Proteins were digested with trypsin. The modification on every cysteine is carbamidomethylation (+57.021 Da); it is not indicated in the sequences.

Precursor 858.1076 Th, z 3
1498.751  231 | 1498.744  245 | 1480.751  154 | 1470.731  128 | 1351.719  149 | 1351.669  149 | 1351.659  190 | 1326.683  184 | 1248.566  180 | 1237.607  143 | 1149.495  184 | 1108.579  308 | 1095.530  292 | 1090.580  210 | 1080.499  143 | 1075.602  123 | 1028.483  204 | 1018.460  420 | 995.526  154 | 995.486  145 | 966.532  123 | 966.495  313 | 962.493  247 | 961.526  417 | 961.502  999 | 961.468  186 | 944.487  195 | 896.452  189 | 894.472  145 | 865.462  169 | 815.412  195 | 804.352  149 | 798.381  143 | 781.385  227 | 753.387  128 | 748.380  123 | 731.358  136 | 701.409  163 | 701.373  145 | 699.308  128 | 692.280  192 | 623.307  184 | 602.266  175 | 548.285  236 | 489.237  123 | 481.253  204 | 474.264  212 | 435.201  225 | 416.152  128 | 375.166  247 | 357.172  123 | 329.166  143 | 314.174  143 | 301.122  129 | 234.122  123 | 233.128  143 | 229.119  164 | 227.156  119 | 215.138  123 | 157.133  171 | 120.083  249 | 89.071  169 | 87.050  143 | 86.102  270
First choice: ASLDLSGHLTIENFLPYNLNNVK [strong]
Elemental formula: C116H182N30O36
Error: -12.6 ppm
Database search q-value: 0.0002
Precursor neutral mass: 2571.301 Da
Order taken from the database: A1-H8, E12-N13, P16-L19, N20-K23
Peak identities: 961.502: y8, 1108.579: b11, 120.083: immonium F, 375.166: int(PYN), 1498.751: b14, 781.385: b8, 474.264: y4, 1090.580: b11-H2O, 481.253: y8++, 944.487: y8-NH3, 229.119: y4-NH3++, 995.526: b10, 1480.751: b14-H2O, 1351.669: b13, 894.472: b9, 753.387: a8, 357.172: int(IEN)